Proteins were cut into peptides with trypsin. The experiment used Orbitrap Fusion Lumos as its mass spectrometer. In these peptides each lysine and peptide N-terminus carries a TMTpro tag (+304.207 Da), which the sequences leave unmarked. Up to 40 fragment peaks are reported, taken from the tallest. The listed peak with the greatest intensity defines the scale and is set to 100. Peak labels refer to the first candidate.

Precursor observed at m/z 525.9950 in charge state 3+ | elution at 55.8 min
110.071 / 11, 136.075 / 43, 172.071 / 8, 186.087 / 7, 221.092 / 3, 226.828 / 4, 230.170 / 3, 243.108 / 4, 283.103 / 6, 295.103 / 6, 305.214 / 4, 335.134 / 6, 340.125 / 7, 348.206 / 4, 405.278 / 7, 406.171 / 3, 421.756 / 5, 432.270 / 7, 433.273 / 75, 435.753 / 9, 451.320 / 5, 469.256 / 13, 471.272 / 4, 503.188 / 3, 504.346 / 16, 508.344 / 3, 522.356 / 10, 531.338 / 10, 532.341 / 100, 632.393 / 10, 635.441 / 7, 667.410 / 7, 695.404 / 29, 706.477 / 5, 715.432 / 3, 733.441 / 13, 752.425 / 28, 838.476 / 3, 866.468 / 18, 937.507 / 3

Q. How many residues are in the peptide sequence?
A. 9 residues.

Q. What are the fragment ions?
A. y1 +K at 451.320; y2 +A at 522.356; y3 +I at 635.441; y4 +A at 706.477; b3 +LVD at 632.393; b4 +T at 733.441; b5^2 +H at 435.753; b6^2 +A at 471.272; y2-H2O at 504.346; b4-H2O at 715.432; immonium H at 110.071; whole tag at 305.214

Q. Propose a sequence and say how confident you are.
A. LVDTHAIAK
How sure: 99%

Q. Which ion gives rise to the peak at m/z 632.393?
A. Ion b3 is the peak at m/z 632.393: the first 3 residues (LVD), charge 1+.

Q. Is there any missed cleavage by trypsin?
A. No missed cleavages.

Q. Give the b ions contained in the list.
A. b3, b4, b5 and b6.

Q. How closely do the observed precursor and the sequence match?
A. The calculated m/z is 525.9953, so the error is -0.6 ppm.